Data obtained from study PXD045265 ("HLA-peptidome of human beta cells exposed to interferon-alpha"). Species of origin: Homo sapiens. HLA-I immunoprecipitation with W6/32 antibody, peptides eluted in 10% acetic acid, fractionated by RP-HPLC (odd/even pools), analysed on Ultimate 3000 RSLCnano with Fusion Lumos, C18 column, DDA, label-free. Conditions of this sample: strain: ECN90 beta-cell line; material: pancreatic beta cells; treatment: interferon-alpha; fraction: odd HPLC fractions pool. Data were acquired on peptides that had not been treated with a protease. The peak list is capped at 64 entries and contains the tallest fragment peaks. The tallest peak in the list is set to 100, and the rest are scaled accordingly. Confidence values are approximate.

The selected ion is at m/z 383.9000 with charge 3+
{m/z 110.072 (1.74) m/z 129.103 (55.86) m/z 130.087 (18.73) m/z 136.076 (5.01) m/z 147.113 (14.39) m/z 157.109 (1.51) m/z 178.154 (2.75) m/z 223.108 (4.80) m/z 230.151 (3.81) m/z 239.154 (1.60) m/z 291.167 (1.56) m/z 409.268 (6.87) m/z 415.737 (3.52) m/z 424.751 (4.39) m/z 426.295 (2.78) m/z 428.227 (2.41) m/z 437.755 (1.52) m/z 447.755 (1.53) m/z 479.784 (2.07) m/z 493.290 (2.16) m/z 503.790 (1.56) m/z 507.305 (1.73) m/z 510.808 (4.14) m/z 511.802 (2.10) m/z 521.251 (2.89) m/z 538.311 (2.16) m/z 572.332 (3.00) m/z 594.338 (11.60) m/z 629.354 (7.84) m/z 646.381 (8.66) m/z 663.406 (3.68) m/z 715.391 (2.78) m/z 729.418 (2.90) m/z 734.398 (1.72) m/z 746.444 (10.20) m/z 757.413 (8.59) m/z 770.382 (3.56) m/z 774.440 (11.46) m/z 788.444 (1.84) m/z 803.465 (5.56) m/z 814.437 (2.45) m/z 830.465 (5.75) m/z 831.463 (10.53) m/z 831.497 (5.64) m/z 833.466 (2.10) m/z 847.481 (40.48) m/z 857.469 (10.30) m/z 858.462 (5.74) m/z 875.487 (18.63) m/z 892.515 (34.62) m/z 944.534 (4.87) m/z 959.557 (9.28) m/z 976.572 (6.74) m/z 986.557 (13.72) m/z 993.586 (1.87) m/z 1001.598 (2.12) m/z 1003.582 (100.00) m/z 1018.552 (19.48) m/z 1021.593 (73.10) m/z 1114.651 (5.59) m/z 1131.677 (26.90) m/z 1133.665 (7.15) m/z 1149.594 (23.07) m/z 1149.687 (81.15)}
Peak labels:
* 1003.582 = b8
* 1149.687 = parent
* 129.103 = y1-H2O
* 130.087 = y1-NH3
* 875.487 = b7
* 147.113 = y1
* 986.557 = b8-NH3
* 774.440 = b6
* 857.469 = b7-H2O
* 746.444 = a6
* 646.381 = b5
* 757.413 = b6-NH3
* 629.354 = b5-NH3
* 409.268 = b3-NH3
* 858.462 = b7-NH3
* 136.076 = Imm-Y
* 572.332 = b4-NH3
* 426.295 = b3
* 493.290 = b8-H2O++
* 993.586 = y8
Hits:
1. RIRYGQTKK (0.99)
Molecular formula: C50H88N18O13; Monoisotopic mass: 1148.6778 Da; Matched intensity: 52%; Bond coverage: 6 of 8; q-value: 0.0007; Protein: Serine--tRNA ligase, cytoplasmic (SARS1, P49591); Residues: 407-415; Taxon: Homo sapiens; Observed mass: 1148.678 Da